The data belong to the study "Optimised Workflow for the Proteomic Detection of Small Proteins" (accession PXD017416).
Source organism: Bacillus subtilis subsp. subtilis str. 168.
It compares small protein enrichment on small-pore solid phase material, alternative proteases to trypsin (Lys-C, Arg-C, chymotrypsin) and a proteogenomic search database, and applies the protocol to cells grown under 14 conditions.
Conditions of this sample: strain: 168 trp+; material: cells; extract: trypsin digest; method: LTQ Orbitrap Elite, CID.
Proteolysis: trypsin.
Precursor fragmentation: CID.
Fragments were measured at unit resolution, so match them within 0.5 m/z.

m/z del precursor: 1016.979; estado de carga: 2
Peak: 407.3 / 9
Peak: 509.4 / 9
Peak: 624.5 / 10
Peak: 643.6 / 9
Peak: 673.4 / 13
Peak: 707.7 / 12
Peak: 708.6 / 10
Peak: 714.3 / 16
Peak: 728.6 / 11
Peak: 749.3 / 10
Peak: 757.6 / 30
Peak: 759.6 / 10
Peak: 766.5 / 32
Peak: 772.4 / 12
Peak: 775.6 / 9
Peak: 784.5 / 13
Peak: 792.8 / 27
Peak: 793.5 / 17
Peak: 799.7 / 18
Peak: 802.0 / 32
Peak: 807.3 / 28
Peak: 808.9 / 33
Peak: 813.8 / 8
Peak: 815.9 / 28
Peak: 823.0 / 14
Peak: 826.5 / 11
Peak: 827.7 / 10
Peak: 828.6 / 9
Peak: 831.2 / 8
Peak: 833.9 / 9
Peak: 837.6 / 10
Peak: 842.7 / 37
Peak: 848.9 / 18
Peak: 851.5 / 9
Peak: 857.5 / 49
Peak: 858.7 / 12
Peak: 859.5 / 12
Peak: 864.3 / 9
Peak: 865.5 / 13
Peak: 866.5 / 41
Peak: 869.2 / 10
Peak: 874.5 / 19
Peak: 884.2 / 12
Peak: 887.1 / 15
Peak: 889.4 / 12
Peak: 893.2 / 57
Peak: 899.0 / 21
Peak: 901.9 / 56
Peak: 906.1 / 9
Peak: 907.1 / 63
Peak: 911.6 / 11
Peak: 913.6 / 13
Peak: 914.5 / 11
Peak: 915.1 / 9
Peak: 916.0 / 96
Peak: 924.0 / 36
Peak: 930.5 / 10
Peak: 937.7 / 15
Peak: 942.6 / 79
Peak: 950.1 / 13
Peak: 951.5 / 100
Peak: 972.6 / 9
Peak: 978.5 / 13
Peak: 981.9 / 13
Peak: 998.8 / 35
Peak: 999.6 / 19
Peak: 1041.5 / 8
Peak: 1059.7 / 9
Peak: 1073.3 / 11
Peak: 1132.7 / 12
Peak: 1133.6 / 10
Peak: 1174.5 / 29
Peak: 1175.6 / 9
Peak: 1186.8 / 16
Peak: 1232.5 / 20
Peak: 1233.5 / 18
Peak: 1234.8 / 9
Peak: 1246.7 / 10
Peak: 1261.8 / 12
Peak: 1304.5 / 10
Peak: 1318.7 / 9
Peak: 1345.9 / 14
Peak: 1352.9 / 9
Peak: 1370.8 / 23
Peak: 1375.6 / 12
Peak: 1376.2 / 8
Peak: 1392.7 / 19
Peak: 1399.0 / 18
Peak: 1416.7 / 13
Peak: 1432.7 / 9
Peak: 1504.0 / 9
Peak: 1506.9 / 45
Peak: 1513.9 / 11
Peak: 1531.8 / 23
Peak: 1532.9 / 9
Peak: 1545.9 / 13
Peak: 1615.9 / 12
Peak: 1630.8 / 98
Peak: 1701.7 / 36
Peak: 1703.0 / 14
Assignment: VSVLQNC(+57.02)EEDKNDVAEAL [secure]
Mods: carbamidomethylation on C7 | Matched intensity: 34% | Backbone bonds with an ion: 14 of 17 | Taxon: Bacillus subtilis | Observed mass: 2031.943 Da | Specificity: one end was not made by the enzyme
Peak labels: y8 at 859.5 | y11 at 1232.5 | y12 at 1392.7 | y13 at 1506.9 | y15 2+ at 874.5 | y16 2+ at 924.0 | b8 at 930.5 | b9 at 1059.7 | b10 at 1174.5 | b12 at 1416.7 | b13 at 1531.8 | b13 2+ at 766.5 | b14 at 1630.8 | b15 at 1701.7 | b16 2+ at 916.0 | b17 2+ at 951.5 | y7-NH3 at 714.3 | y12-NH3 at 1375.6 | b5-H2O at 509.4 | b7-NH3 at 784.5 | b9-H2O at 1041.5 | b10 13C at 1175.6 | y11 13C at 1233.5 | b13 13C at 1532.9